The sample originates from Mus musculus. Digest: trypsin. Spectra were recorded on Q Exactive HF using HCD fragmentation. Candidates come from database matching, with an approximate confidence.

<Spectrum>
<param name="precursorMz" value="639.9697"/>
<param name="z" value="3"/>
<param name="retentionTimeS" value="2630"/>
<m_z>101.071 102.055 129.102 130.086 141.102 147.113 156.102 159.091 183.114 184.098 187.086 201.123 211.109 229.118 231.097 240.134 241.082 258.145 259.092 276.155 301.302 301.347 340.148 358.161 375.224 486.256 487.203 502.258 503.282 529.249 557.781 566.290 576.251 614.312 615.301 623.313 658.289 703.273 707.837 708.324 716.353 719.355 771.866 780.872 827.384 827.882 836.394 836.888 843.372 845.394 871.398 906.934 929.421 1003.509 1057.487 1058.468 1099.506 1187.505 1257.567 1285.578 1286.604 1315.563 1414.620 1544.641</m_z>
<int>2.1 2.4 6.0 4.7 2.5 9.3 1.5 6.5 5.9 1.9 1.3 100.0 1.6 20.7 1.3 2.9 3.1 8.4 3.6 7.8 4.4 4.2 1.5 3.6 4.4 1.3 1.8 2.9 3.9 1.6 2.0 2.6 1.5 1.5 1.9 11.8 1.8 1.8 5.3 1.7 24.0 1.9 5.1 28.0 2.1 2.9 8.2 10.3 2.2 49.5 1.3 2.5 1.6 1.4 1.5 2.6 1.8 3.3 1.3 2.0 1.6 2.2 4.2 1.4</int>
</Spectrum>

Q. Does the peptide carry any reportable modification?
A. No, there is none to report.

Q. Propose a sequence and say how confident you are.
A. DLEEWNQRQSEQVEK
Posterior probability: 0.99

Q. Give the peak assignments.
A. 101.071 (Q immonium) | 102.055 (E immonium) | 129.102 (y1-H2O) | 130.086 (y1-NH3) | 147.113 (y1) | 159.091 (W immonium) | 201.123 (a2) | 211.109 (b2-H2O) | 229.118 (b2) | 231.097 (int EE-CO) | 241.082 (int EE-H2O) | 258.145 (y2-H2O) | 259.092 (int EE) | 276.155 (y2) | 340.148 (b3-H2O) | 358.161 (b3) | 375.224 (y3) | 486.256 (y4-NH3) | 487.203 (b4) | 502.258 (y8²⁺) | 503.282 (y4) | 557.781 (y9-NH3²⁺) | 566.290 (y9²⁺) | 614.312 (y5-H2O) | 615.301 (y5-NH3) | 623.313 (y10²⁺) | 707.837 (y11-NH3²⁺) | 716.353 (y11²⁺) | 719.355 (y6) | 771.866 (y12-H2O²⁺) | 780.872 (y12²⁺) | 836.394 (y13-H2O²⁺) | 836.888 (y13-NH3²⁺) | 845.394 (y13²⁺) | 1003.509 (y8)

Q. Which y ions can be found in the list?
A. y1, y2, y3, y4, y6, y8, y9, y10, y11, y12 and y13.

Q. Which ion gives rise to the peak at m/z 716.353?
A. That peak, m/z 716.353, is y11²⁺: the last 11 residues (WNQRQSEQVEK), charge 2+.

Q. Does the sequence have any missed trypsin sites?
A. 1 altogether: after R8.